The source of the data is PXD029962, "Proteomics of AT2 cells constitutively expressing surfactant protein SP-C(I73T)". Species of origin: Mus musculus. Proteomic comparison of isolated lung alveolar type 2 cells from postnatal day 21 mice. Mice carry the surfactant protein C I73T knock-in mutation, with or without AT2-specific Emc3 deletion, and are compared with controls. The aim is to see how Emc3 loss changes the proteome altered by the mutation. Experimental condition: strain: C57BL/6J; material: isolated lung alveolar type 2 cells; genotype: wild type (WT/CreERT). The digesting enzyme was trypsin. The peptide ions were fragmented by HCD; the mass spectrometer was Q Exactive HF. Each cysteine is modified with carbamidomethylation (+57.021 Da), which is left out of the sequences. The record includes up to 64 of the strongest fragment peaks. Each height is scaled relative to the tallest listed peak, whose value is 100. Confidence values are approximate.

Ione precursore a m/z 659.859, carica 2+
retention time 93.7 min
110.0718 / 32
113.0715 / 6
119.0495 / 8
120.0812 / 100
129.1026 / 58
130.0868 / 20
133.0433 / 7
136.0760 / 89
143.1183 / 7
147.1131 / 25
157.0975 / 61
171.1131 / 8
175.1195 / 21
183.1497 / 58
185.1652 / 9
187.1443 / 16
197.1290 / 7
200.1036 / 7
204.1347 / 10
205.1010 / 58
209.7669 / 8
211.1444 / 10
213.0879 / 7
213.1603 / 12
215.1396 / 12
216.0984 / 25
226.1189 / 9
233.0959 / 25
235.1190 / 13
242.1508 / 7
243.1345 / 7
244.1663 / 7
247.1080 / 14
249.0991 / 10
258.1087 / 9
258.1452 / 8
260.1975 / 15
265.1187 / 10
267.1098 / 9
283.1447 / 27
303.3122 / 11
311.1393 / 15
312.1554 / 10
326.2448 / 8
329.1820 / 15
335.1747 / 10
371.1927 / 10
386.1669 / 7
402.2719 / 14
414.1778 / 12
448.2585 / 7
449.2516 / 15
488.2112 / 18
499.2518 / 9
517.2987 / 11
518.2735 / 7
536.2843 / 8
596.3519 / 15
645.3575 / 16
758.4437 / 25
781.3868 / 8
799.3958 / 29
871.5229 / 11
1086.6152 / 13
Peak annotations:
y(1) +K	147.1131
y(2) +I	260.1975
y(4) +AA	402.2719
y(5) +D	517.2987
y(6) +Q	645.3575
y(7) +I	758.4437
y(8) +L	871.5229
y(10) +SQ	1086.6152
b(2) +TM	233.0959
y(1)-H2O	129.1026
y(1)-NH3	130.0868
a(2)	205.1010
DAA internal	258.1087
SQL internal	329.1820
DAAI internal	371.1927
QDAA internal	386.1669
Top hit: TMSQLIQDAAIK
Est. probability: 0.99
Chemical formula: C56H99N15O19S
Calculated monoisotopic mass: 1317.6962 Da
Bonds covered: 8 of 11
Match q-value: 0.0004
Observed mass: 1317.703 Da
Stretches of unproven order: T1-M2, S3-Q4